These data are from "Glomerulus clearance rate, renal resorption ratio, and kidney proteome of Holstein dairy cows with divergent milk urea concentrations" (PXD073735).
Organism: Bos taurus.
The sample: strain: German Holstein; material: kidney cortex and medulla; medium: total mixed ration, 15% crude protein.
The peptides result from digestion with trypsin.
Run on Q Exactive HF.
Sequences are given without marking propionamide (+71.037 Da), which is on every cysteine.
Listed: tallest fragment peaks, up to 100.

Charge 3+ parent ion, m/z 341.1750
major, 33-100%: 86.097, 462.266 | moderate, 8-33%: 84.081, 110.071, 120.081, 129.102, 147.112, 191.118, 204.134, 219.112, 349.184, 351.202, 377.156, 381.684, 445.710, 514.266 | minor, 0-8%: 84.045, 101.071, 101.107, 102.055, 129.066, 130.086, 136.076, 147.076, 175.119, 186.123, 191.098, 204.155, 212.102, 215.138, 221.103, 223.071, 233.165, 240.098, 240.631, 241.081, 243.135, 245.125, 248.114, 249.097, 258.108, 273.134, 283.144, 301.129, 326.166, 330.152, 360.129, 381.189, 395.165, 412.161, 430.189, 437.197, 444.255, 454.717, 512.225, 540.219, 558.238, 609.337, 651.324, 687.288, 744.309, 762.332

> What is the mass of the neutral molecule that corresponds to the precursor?
Result 1020.503 Da; calc: (m/z − 1.00728) × 3.

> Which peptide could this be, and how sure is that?
1. IEQHYFGK: 99%

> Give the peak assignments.
y1 at 147.112, y2 at 204.134, y3 at 351.202, y4 at 514.266, y5 at 651.324, y5++ at 326.166, y7++ at 454.717, b2 at 243.135, y1-H2O at 129.102, y1-NH3 at 130.086, y2-H2O at 186.123, y6-NH3++ at 381.684, y7-H2O++ at 445.710, a2 at 215.138, internal EQ-H2O at 240.098, internal EQ at 258.108, internal HY-CO at 273.134, internal HY at 301.129, internal EQH-H2O at 377.156, internal EQH at 395.165, imm. E-H2O at 84.045, imm. K-NH3 at 84.081, imm. L/I at 86.097, imm. Q at 101.071, imm. K at 101.107, imm. E at 102.055, imm. H at 110.071, imm. F at 120.081, imm. Y at 136.076

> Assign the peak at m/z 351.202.
Identity of m/z 351.202: y3 - the last 3 residues (FGK), charge 1+.